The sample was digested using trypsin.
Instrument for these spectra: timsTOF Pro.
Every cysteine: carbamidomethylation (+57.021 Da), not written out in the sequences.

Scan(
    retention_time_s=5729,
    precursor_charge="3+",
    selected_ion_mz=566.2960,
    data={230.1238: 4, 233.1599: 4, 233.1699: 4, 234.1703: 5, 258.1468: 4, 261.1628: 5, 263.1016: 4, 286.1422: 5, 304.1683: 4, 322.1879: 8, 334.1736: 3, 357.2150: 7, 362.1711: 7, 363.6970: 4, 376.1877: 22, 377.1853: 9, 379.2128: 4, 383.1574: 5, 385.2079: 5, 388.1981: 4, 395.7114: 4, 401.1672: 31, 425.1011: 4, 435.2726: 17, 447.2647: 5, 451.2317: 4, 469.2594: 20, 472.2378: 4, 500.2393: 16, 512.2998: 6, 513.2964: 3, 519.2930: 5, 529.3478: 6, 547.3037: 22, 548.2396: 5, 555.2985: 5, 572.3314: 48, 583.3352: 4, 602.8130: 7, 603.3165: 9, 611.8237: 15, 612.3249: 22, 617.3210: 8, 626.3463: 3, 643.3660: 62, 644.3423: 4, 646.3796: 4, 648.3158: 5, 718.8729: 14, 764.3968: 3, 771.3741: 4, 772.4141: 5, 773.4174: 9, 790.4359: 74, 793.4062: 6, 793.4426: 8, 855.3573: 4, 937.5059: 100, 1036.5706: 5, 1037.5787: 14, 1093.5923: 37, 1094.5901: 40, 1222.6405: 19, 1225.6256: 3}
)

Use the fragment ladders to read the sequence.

For precursor m/z 566.2960 and charge 3+: neutral mass 1695.866 Da.

y series, reading in from the C-terminus, initial value water plus a proton (19.018):
y2 322.1879: +303.1701 = perhaps F + R (order unknown)
y3 435.2726: +113.0847 = L/I
y4 572.3314: +137.0588 = H
y5 643.3660: +71.0346 = A
y6 790.4359: +147.0699 = F
y7 937.5059: +147.0700 = F
y8 1036.5706: +99.0647 = V
y9 1093.5923: +57.0217 = G
y10 1222.6405: +129.0482 = E
Subtract the last y ion from the whole peptide (MH+): 474.23 = an open gap

b-ion series, N-terminus onward, starting at 1.007 (a proton):
b2 261.1628: +260.1555 = perhaps F + L/I (order unknown)
b3 376.1877: +115.0249 = D

Given the precursor mass, the b ion at 376.1877 and the y ion at 1222.6405 break bonds that are 99.05 apart: V

So far the sequence reads {260.1555}DVEGVFFAHL{303.1701}, with masses in place of the unread parts. L stands for leucine or isoleucine, which have the same mass.

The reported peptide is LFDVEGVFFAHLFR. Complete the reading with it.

- LF: calculated 260.152, observed 260.1555
- FR: calculated 303.170, observed 303.1701
Calculated mass 1695.877 Da; observed 1695.866 Da.

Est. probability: 0.90
Interpreted peaks: 937.5059 (y7), 790.4359 (y6), 643.3660 (y5), 572.3314 (y4), 1094.5901 (y9 isotope), 1093.5923 (y9), 401.1672 (internal DVEG), 547.3037 (y9++), 612.3249 (y10++ isotope), 376.1877 (b3), 469.2594 (y7++), 1222.6405 (y10), 435.2726 (y3), 611.8237 (y10++), 718.8729 (y12++), 603.3165 (y10-NH3++), 773.4174 (y6-NH3), 322.1879 (y2), 602.8130 (y10-H2O++), 362.1711 (internal FDV), 1036.5706 (y8), 385.2079 (internal VEGV), 261.1628 (b2), 286.1422 (internal VEG), 555.2985 (y4-NH3), 451.2317 (internal GVFF), 304.1683 (internal GVF), 263.1016 (internal FD), 626.3463 (y5-NH3)